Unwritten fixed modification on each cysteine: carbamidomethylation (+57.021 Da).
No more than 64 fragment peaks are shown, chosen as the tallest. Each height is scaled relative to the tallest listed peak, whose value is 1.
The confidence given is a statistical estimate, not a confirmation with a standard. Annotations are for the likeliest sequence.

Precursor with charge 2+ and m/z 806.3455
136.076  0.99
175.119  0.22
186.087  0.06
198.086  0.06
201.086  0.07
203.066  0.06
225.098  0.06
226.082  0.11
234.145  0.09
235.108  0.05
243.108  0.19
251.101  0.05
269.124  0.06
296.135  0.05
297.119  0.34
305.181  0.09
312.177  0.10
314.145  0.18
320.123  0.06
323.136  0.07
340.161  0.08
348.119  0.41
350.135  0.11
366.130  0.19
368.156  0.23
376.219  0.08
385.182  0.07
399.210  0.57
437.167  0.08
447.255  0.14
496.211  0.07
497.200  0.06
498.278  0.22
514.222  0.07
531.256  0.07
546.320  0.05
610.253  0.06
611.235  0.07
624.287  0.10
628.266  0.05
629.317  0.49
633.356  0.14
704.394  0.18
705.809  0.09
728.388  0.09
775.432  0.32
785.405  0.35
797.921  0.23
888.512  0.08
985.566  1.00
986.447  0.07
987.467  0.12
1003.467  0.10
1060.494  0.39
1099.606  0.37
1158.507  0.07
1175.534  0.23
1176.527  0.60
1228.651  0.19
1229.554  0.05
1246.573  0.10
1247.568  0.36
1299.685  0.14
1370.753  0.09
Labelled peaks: 136.076: imm Y | 175.119: y1 | 203.066: b2 | 225.098: int SH | 235.108: int YA | 251.101: int SY | 312.177: y2 | 348.119: b3-H2O | 350.135: int YAD | 366.130: b3 | 399.210: y3 | 437.167: b4 | 498.278: y4 | 629.317: y5 | 728.388: y6 | 785.405: y7 | 986.447: y8-NH3 | 1003.467: y8 | 1060.494: y9 | 1158.507: y10-NH3 | 1175.534: y10 | 1246.573: y11
Call: DSYADGW[Dioxidation]GVMVSHR
Conf.: good, 90%
Close rivals: none found
Calculated mass: 1610.6784 Da
Bonds covered: 12 of 13
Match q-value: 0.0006
Protein match: Enolase (SMACR_00379, A0A8S8ZQ61)
Position in protein: 363-376
Taxon: Sordaria macrospora
Neutral mass: 1610.676 Da
Residues the ladder does not order: D1-S2

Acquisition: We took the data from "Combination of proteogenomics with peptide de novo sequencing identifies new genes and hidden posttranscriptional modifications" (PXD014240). Sample from Sordaria macrospora. Recorded for this sample: strain: R19027 (wild type); genotype: wild type; genome: PRJNA391581; material: mycelium; time: 7 days; medium: BMM liquid medium; method: trypsin digestion, pH 8. The sample was digested using trypsin.